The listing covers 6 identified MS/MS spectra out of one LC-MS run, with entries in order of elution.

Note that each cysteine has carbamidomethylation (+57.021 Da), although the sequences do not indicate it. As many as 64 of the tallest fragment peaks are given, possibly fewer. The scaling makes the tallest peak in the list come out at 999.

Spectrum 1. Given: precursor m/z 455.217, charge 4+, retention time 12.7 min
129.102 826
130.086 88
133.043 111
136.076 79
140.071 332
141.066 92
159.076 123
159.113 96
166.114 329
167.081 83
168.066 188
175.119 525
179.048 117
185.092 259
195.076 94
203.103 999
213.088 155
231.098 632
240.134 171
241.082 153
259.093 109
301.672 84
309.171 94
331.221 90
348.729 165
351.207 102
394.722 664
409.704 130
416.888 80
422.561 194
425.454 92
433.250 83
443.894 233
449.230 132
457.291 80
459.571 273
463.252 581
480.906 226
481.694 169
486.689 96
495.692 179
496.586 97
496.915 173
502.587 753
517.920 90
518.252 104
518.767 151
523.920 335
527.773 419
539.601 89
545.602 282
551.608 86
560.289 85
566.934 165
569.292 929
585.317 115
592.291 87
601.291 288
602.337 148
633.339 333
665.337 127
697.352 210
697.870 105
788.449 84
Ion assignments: 175.119 = y1 +R; 331.221 = y2 +R; 166.114 = y2²⁺; 602.337 = y5 +AAE; 301.672 = y5²⁺; 351.207 = y6²⁺ +V; 394.722 = y7²⁺ +S; 463.252 = y8²⁺ +H; 309.171 = y8³⁺; 527.773 = y9²⁺ +E; 601.291 = y10²⁺ +M(+15.99); 665.337 = y11²⁺ +K; 443.894 = y11³⁺; 231.098 = b2 +TE; 585.317 = y5-NH3; 518.767 = y9-H2O²⁺; 569.292 = y10-CH4SO²⁺; 592.291 = y10-H2O²⁺; 633.339 = y11-CH4SO²⁺; 213.088 = b2-H2O; 203.103 = a2; 241.082 = internal-EE-H2O; 259.093 = internal-EE
Putative peptide: TEEEKM(+15.99)EHSVAAERR
Chance of being right: 99%
Bonds covered: 10 of 14

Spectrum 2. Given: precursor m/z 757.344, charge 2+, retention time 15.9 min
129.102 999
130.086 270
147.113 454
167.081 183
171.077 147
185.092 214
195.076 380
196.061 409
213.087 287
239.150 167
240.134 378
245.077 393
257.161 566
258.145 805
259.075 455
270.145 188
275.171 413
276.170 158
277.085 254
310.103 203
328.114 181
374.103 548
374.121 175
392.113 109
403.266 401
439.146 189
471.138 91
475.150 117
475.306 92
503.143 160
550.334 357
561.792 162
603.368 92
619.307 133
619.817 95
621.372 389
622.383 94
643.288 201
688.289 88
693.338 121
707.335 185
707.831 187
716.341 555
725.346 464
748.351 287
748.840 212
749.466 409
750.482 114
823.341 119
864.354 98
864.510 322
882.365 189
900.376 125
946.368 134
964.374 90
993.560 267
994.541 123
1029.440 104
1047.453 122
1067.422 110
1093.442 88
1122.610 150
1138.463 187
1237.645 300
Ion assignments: 147.113 = y1 +K; 275.171 = y2 +Q; 403.266 = y3 +K; 550.334 = y4 +F; 621.372 = y5 +A; 749.466 = y6 +K; 561.792 = y9²⁺ +EED; 619.307 = y10²⁺ +D; 277.085 = b2 +EM(+15.99); 392.113 = b3 +D; 129.102 = y1-H2O; 130.086 = y1-NH3; 257.161 = y2-H2O; 258.145 = y2-NH3; 213.087 = b2-CH4SO; 259.075 = b2-H2O; 328.114 = b3-CH4SO; 374.103 = b3-H2O; 503.143 = b4-H2O; 725.346 = precursor-CH4SO²⁺; 374.121 = internal-DEE; 475.306 = internal-KAFK
Putative peptide: EM(+15.99)DEEDKAFKQK
Chance of being right: 99%
Bonds covered: 8 of 11

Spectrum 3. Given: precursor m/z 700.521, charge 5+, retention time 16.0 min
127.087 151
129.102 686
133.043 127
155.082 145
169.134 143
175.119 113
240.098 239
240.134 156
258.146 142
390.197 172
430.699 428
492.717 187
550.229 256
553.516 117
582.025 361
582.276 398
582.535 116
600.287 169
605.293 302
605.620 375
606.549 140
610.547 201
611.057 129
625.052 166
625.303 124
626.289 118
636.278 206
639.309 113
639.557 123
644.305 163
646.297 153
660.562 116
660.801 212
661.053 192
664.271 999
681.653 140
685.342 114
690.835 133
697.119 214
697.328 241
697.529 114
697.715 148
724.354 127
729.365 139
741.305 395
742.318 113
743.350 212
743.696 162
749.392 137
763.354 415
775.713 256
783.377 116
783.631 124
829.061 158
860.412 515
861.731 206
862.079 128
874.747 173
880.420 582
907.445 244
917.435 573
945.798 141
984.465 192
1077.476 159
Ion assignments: 390.197 = y3 +NEK; 550.229 = y4 +C; 664.271 = y5 +N; 763.354 = y6 +V; 430.699 = y7²⁺ +P; 636.278 = y11²⁺; 240.098 = b2 +(-17.03)-QQ; 626.289 = b5 +EKE; 741.305 = b6 +D; 492.717 = b8²⁺ +KD; 685.342 = b11²⁺ +EKK; 749.392 = b12²⁺ +K; 600.287 = b15³⁺ +GED; 681.653 = b17³⁺ +ED; 724.354 = b18³⁺ +K; 743.350 = b19³⁺ +G; 775.713 = b20³⁺ +P; 129.102 = y1-H2O; 258.146 = y2-H2O; 1077.476 = b18-NH3²⁺; 697.119 = precursor-NH3⁵⁺; 133.043 = Imm-C(cam)
Putative peptide: (-17.03)-QQEKEDKDEKKKGEDEDKGPPCGPVNCNEK
Chance of being right: 99%
Bonds covered: 16 of 29

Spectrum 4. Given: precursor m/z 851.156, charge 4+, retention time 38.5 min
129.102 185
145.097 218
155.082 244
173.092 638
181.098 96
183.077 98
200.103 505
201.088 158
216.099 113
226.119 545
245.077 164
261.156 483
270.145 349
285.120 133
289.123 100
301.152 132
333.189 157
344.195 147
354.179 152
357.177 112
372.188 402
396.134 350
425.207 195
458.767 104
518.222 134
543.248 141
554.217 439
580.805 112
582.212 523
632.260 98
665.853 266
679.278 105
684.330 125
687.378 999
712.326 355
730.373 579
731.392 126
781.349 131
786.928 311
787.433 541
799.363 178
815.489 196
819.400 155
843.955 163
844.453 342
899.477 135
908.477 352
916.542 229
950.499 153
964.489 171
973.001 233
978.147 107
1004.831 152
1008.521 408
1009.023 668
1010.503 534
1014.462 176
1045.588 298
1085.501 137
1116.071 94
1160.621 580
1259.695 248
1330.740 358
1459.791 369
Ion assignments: 333.189 = y3 +SAR; 687.378 = y6 +PKE; 344.195 = y6²⁺; 815.489 = y7 +K; 458.767 = y8²⁺ +T; 580.805 = y10²⁺ +DE; 665.853 = y12²⁺ +AV; 730.373 = y13²⁺ +E; 786.928 = y14²⁺ +I; 173.092 = b2 +AT; 372.188 = b4 +AQ; 155.082 = b2-H2O; 226.119 = b3-H2O; 354.179 = b4-H2O; 145.097 = a2; 301.152 = internal-TAQ; 357.177 = internal-ENI; 425.207 = internal-PPTE; 787.433 = y14²⁺ 13C
Putative peptide: ATAQPPTETGESSQAEENIEAVDETKPKESAR with an M+1 precursor
Chance of being right: 90%
Bonds covered: 10 of 31

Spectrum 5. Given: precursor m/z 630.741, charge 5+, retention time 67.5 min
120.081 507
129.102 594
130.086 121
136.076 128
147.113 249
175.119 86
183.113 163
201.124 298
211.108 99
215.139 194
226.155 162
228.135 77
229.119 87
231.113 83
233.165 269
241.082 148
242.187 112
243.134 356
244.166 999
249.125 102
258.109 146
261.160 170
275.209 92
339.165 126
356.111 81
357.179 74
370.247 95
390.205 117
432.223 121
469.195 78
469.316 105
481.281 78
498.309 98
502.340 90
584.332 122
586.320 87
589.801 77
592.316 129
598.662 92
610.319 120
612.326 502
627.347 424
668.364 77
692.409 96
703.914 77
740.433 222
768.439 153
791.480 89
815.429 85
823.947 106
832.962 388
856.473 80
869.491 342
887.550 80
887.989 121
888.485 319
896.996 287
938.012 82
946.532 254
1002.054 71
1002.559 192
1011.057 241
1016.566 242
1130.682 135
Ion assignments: 147.113 = y1 +K; 275.209 = y2 +K; 502.340 = y4 +NL; 887.550 = y7 +EQK; 1002.559 = y8 +D; 703.914 = y11²⁺ +YIK; 768.439 = y12²⁺ +E; 832.962 = y13²⁺ +E; 896.996 = y14²⁺ +Q; 946.532 = y15²⁺ +V; 242.187 = b2 +KL; 370.247 = b3 +Q; 498.309 = b4 +Q; 627.347 = b5 +E; 740.433 = b6 +L; 869.491 = b7 +E; 1016.566 = b8 +F; 129.102 = y1-H2O; 130.086 = y1-NH3; 823.947 = y13-H2O²⁺; 887.989 = y14-H2O²⁺; 938.012 = y15-NH3²⁺; 481.281 = b4-NH3; 610.319 = b5-NH3; 339.165 = internal-EVQ-H2O; 357.179 = internal-EVQ; 390.205 = internal-LEF; 120.081 = Imm-F; 136.076 = Imm-Y
Putative peptide: KLQQELEFLEVQEEYIKDEQKNLKK
Chance of being right: 99%
Bonds covered: 17 of 24

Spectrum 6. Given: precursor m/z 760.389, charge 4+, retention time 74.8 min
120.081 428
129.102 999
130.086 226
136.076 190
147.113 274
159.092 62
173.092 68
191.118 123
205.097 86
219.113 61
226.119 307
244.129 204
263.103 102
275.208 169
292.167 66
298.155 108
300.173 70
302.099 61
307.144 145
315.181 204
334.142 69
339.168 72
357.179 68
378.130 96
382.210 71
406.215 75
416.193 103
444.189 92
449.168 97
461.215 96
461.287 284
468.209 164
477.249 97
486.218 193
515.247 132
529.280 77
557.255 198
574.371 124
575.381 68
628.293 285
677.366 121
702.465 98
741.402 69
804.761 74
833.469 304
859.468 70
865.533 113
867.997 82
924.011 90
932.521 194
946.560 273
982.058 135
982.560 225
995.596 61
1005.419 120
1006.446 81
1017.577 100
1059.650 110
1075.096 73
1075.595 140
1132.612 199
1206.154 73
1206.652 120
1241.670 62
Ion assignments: 147.113 = y1 +K; 275.208 = y2 +K; 461.287 = y3 +W; 574.371 = y4 +I; 702.465 = y5 +K; 865.533 = y6 +Y; 357.179 = b3 +(+42.01)-ADK; 486.218 = b4 +E; 557.255 = b5 +A; 628.293 = b6 +A; 1005.419 = b9 +FDD; 129.102 = y1-H2O; 130.086 = y1-NH3; 859.468 = y13-NH3²⁺; 339.168 = b3-H2O; 468.209 = b4-H2O; 302.099 = internal-DDA; 334.142 = internal-AFD; 378.130 = internal-FDD; 449.168 = internal-AFDD; 120.081 = Imm-F; 136.076 = Imm-Y; 159.092 = Imm-W
Putative peptide: (+42.01)-ADKEAAFDDAVEERVINEEYKIWKK
Chance of being right: 90%
Bonds covered: 11 of 24

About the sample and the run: This one is from Homo sapiens. The peptides result from digestion with trypsin. The fragments were produced by HCD.